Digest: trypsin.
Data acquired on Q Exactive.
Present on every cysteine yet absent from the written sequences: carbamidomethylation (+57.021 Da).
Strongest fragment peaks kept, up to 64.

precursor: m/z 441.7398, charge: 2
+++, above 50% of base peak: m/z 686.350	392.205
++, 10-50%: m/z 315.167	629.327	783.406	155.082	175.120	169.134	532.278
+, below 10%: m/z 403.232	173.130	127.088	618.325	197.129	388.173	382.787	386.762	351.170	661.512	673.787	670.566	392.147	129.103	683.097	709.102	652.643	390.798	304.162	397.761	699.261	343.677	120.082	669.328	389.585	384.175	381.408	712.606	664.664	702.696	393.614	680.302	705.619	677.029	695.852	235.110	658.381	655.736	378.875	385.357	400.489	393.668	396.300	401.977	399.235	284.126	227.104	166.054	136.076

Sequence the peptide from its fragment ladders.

The precursor appears at m/z 441.7398 with charge 2+; its neutral mass is 881.465 Da.

Beginning at water plus a proton (19.018), read the y ions from the C-terminus:
y1 175.120: +156.102 = R
y2 304.162: +129.042 = E
y3 403.232: +99.070 = V
y4 532.278: +129.046 = E
y5 629.327: +97.049 = P
y6 686.350: +57.023 = G
y7 783.406: +97.056 = P
What is left from the last y ion to MH+: 99.07 = V

The match is the peptide VPGPEVER. Its calculated mass is 881.461 Da.

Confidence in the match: 0.99
What each peak is: 127.09 int PG-CO; 155.08 int PG; 169.13 a(2)+; 175.12 y(1)+; 197.13 b(2)+; 227.10 int PE; 284.13 int GPE; 304.16 y(2)+; 315.17 y(5)++; 343.68 y(6)++; 392.21 y(7)++; 403.23 y(3)+; 532.28 y(4)+; 629.33 y(5)+; 669.33 y(6)-NH3+; 686.35 y(6)+; 783.41 y(7)+